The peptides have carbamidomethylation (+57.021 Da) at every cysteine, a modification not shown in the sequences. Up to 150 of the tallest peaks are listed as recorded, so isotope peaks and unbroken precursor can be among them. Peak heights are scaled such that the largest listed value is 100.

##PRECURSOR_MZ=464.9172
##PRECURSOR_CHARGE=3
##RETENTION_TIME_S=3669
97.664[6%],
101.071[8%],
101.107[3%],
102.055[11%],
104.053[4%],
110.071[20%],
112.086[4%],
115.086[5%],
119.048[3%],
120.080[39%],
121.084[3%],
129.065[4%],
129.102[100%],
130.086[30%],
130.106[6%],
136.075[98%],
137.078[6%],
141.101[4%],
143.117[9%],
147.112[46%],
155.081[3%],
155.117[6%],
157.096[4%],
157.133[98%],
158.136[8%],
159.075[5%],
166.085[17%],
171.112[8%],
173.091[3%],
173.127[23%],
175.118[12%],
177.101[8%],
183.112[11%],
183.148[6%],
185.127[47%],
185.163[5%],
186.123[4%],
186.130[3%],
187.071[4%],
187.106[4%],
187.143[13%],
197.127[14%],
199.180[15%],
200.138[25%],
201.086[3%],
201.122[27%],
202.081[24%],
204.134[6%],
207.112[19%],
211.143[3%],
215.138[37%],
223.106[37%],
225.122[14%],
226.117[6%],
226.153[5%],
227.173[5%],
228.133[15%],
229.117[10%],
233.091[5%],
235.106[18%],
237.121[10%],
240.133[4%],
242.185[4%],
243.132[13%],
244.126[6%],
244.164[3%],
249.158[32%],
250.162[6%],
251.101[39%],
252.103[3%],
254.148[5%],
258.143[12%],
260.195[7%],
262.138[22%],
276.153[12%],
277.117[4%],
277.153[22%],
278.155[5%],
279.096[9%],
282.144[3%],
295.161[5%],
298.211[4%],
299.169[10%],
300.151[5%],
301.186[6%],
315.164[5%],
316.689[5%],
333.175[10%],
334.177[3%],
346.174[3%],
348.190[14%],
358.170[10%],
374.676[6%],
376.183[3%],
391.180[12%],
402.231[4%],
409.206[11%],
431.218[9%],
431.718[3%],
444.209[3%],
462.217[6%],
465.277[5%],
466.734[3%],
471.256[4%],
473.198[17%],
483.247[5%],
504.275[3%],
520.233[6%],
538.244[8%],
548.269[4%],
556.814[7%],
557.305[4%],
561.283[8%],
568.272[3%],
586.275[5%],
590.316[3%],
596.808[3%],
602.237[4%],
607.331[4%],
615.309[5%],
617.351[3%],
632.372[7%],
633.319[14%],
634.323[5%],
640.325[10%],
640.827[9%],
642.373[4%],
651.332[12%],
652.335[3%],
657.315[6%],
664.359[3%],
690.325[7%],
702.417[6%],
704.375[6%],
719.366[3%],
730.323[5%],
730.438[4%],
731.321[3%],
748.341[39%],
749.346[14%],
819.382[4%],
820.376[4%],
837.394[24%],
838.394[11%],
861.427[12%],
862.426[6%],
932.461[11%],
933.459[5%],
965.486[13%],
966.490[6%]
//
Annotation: y1 +K 147.11, y2 +E 276.15, y3 +D 391.18, y6 +GGK 633.32, y7 +N[+0.9840] 748.34, y7++ 374.68, y8 +I 861.43, y8++ 431.22, y9 +A 932.46, y9++ 466.73, y10++ +Y 548.27, b2 +AL 185.13, b3 +L 298.21, y1-H2O 129.10, y1-NH3 130.09, y2-H2O 258.14, y6-H2O 615.31, y7-H2O 730.32, a2 157.13, internal AIN[+0.9840] 300.15, internal LYA 348.19, internal N[+0.9840]GGK 358.17, Imm-K 101.11, Imm-E 102.06, Imm-Y 136.08, y1-H2O isotope 130.11, Imm-Y isotope 137.08, a2 isotope 158.14, b2 isotope 186.13, y8++ isotope 431.72, y6 isotope 634.32, y7-H2O isotope 731.32, y7 isotope 749.35, y8 isotope 862.43, y9 isotope 933.46
Proposed peptide: ALLYAIN[+0.9840]GGKDEK (confidence 99%)
Modifications: deamidation on N7
Chemical formula: C62H101N15O21
Calculated monoisotopic mass: 1391.7296 Da
Precursor mass error: +0.1 ppm
Share of listed intensity explained: 39%
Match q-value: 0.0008
Measured neutral mass: 1391.730 Da
Order not fixed by the main ion series: A1-L2, G8-K10

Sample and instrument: The protein sample was treated with trypsin for digestion. Fragmentation: HCD; instrument: Q Exactive Plus.